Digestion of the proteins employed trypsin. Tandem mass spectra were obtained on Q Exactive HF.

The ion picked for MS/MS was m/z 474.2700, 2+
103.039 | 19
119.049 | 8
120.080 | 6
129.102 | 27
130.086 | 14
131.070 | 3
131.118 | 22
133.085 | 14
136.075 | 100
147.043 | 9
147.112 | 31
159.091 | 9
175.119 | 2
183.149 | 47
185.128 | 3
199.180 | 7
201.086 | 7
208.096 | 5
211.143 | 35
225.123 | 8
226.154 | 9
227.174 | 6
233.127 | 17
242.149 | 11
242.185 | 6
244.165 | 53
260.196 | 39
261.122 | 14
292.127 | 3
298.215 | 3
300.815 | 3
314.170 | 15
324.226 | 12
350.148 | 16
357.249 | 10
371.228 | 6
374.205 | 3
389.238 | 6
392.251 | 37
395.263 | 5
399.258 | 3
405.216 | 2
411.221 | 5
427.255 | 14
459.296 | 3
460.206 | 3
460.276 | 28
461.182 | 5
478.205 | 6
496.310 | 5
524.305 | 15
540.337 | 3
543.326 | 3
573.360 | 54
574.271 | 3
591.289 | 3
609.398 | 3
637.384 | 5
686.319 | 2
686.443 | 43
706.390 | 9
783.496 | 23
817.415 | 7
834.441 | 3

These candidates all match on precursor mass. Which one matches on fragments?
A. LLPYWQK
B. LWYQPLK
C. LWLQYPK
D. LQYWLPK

D, namely LQYWLPK. Counting the matched b and y ions gives 4 for A, 5 for B, 3 for C and 9 for D.

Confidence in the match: confident
Peak annotations:
y1 147.112
y2 244.165
y3 357.249
y4 543.326
y5 706.390
y6 834.441
b2 242.149
b3 405.216
b4 591.289
y1-H2O 129.102
y1-NH3 130.086
y2-H2O 226.154
y6-NH3 817.415
b2-NH3 225.123
b4-NH3 574.271
internal QYW 478.205
imm(Y) 136.075
imm(W) 159.091
Likely also present: YPLIAELK, 2+, precursor 473.78. Ions: y2 260.196, b2 261.122, b3 374.205, y3 389.238, y4 460.276, y5 573.360, y6 686.443, y7 783.496